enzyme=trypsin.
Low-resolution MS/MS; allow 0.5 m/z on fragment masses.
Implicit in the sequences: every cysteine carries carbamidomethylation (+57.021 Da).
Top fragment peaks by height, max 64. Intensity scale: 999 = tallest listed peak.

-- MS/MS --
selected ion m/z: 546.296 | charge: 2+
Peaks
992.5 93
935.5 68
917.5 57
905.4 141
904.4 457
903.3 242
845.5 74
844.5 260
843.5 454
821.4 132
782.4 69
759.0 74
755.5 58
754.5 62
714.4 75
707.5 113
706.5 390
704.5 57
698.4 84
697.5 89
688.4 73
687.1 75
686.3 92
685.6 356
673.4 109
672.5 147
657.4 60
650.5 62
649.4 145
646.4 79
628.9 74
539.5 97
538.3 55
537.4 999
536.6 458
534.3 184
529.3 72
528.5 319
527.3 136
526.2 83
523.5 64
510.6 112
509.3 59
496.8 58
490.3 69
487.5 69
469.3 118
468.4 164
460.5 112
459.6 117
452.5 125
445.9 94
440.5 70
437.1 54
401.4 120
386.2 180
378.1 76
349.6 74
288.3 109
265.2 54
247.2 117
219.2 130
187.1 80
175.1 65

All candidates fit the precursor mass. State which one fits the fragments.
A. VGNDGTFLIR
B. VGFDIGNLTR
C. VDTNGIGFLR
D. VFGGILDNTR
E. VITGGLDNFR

Candidate A: VGNDGTFLIR. The counts of b and y ions that match are 12 for A, 7 for B, 7 for C, 6 for D and 5 for E.

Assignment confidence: very strong, 99%
Peak assignments: y1 175.1, y2 288.3, b4 386.2, y3 401.4, y8(2+) 468.4, y9(2+) 496.8, b6-18 526.2, b6-17 527.3, parent-18(2+) 537.4, y5 649.4, y5 iso1 650.5, y6-18 688.4, y6 706.5, y6 iso1 707.5, y7 821.4, y8 935.5, y9 992.5